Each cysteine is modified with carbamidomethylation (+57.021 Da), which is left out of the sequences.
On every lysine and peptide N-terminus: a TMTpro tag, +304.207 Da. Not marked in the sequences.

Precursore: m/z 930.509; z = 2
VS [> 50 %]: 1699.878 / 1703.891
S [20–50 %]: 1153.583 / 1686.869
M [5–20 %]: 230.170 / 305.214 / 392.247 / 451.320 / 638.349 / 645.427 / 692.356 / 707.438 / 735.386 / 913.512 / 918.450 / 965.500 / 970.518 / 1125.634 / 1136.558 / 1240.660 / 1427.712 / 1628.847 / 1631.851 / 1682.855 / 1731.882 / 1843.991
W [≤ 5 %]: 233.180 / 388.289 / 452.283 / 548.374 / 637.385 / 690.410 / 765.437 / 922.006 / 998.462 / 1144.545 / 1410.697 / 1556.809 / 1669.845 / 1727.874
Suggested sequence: SVEDRFDQQK
ID confidence: 99%
Modifications: only the fixed ones; Molecular formula: C68[13C]14H132N18[15N]4O26; Calculated mass: 1859.0034 Da; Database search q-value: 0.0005; Protein match: Desmoplakin (DSP, P15924); Protein positions: 1127-1136; Observed mass: 1859.003 Da; Order not fixed by the main ion series: V2-E3, R5-D7
Annotated peaks:
* 451.320 = y1
* 707.438 = y3
* 1125.634 = y6
* 1240.660 = y7
* 392.247 = b1
* 735.386 = b4
* 1153.583 = b7
* 690.410 = y3-NH3
* 1136.558 = b7-NH3
* 305.214 = cleaved tag

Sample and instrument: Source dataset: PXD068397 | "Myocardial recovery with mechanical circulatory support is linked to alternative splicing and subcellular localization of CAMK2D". The sample is from Homo sapiens. The enzyme used for digestion was trypsin. The instrument was Q Exactive HF-X. Processing: isotope clusters collapsed and converted to charge 1; other peaks left as measured.